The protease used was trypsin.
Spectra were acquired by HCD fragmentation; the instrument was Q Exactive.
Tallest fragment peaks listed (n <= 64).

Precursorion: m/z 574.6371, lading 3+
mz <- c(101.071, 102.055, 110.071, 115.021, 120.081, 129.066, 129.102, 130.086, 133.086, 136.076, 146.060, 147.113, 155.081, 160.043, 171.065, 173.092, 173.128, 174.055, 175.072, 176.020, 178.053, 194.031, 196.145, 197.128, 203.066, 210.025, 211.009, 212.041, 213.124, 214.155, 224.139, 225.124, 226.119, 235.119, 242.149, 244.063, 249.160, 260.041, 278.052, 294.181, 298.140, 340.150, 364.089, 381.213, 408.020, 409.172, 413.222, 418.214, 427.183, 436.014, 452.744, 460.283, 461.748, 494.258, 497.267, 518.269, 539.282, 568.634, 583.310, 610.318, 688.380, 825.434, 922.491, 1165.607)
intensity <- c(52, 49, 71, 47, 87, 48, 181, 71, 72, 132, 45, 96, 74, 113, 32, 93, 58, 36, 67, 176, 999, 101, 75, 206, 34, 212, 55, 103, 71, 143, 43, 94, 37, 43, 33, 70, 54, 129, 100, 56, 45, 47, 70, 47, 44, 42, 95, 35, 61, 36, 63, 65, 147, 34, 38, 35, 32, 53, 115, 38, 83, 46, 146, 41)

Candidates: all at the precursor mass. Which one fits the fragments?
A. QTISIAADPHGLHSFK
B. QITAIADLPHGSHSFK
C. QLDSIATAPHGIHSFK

QLDSIATAPHGIHSFK, candidate C.

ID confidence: 0.99
Identified fragments: 101.071 a1, 110.071 H immonium, 120.081 F immonium, 129.102 y1-H2O, 130.086 y1-NH3, 147.113 y1, 214.155 a2, 224.139 b2-H2O, 225.124 b2-NH3, 242.149 b2, 294.181 y2, 340.150 b3-NH3, 381.213 y3, 413.222 y7++, 427.183 b4-NH3, 452.744 y8-H2O++, 461.748 y8++, 494.258 y14+++, 497.267 y9++, 518.269 y4, 539.282 b5-H2O, 568.634 prec-H2O+++, 583.310 y11++, 610.318 b6-H2O, 688.380 y6, 825.434 y7, 922.491 y8, 1165.607 y11